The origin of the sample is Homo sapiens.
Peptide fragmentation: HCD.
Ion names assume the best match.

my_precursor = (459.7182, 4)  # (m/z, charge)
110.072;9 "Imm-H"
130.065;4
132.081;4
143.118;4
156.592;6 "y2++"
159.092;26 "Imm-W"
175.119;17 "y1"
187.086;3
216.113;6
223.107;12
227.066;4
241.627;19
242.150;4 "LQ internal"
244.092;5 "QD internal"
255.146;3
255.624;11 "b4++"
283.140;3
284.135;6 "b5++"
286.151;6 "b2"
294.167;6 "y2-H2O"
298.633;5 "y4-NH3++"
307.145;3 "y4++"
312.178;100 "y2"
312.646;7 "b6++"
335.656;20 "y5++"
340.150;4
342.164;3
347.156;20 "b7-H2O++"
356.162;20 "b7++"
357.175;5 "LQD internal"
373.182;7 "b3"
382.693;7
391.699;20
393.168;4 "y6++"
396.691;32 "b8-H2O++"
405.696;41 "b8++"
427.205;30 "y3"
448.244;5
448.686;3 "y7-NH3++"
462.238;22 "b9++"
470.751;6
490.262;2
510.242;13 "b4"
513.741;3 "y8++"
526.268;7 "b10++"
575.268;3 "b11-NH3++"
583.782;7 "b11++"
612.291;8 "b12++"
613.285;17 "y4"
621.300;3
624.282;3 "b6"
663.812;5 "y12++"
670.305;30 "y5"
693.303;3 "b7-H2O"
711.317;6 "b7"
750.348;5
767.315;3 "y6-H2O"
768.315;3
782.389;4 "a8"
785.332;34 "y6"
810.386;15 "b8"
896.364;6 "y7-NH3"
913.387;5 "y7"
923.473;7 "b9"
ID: RESHGGSVLQDGWDHR (confidence 99%)
Mods: none | Chemical formula: C76H114N28O26 | Calculated mass: 1834.8459 Da | Error: -1.2 ppm | Intensity explained: 83% | From protein: Lysozyme g-like protein 2 (LYG2, Q86SG7) | Organism: Homo sapiens | Observed mass: 1834.844 Da